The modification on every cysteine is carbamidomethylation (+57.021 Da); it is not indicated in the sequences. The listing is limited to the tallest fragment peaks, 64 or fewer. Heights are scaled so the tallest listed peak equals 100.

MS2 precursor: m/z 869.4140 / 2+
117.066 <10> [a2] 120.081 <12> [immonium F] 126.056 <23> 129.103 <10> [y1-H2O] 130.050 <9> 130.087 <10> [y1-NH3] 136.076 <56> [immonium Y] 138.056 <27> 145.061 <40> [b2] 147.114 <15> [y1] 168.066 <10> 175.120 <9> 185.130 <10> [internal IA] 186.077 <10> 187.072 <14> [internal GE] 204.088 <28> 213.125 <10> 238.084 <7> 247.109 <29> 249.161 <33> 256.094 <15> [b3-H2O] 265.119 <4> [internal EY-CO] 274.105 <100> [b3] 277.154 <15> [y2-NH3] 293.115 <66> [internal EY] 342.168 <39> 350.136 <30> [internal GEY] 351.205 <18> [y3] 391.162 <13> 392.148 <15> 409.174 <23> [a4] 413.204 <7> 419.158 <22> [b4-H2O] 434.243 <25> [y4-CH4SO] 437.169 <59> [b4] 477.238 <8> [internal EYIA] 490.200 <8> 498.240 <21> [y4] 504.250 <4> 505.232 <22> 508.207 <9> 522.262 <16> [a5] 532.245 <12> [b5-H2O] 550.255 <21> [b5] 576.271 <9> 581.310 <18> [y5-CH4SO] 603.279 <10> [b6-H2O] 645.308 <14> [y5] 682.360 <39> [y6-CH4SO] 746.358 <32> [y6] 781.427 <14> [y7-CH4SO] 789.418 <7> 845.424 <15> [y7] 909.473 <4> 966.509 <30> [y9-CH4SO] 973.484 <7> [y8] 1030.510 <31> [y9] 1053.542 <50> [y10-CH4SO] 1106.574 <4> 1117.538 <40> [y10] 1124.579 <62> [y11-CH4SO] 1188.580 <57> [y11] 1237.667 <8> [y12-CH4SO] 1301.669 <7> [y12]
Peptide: SGEYIASGQVTFM(ox)GFK - confident, 99%
Chemical formula: C78H116N18O25S | Theoretical neutral mass: 1736.8080 Da | Explained intensity: 76% | Source protein: Cilia- and flagella-associated protein 52 (CFAP52, Q8N1V2) | Species: Homo sapiens | Neutral mass: 1736.813 Da | Stretches of unproven order: S1-G2, G14-F15

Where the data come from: Taxonomy: Homo sapiens. Enzyme used for proteolysis: trypsin. Fragmentation was done with HCD.